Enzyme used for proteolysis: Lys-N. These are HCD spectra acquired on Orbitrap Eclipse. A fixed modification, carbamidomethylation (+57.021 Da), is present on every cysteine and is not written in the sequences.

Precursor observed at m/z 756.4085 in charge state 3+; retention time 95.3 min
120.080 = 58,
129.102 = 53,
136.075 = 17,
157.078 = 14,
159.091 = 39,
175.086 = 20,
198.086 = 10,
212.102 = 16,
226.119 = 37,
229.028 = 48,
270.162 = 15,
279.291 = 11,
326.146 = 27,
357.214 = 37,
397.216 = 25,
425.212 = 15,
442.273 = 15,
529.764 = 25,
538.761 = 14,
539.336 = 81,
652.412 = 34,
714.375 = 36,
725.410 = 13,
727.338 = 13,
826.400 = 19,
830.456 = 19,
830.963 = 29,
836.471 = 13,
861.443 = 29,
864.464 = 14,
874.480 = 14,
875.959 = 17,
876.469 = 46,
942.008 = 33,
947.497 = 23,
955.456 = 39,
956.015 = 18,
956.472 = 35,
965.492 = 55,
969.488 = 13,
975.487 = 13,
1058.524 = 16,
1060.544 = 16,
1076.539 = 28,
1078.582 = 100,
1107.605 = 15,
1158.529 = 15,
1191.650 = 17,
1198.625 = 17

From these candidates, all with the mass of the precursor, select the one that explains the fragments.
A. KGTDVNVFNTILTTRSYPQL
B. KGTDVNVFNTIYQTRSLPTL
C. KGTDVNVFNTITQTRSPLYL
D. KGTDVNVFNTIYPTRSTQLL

A fits best. b and y ion matches: 13 for A, 7 for B, 7 for C and 7 for D.

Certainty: 0.90
Fragment ions: 357.21 -> y3 | 864.46 -> y7 | 965.49 -> y8 | 1078.58 -> y9 | 1191.65 -> y10 | 714.38 -> b7 | 861.44 -> b8 | 975.49 -> b9 | 1076.54 -> b10 | 538.76 -> b10++ | 830.96 -> b15++ | 874.48 -> b16++ | 956.02 -> b17++ | 947.50 -> y8-H2O | 1058.52 -> b10-H2O | 529.76 -> b10-H2O++ | 226.12 -> internal PQ | 120.08 -> Imm-F | 136.08 -> Imm-Y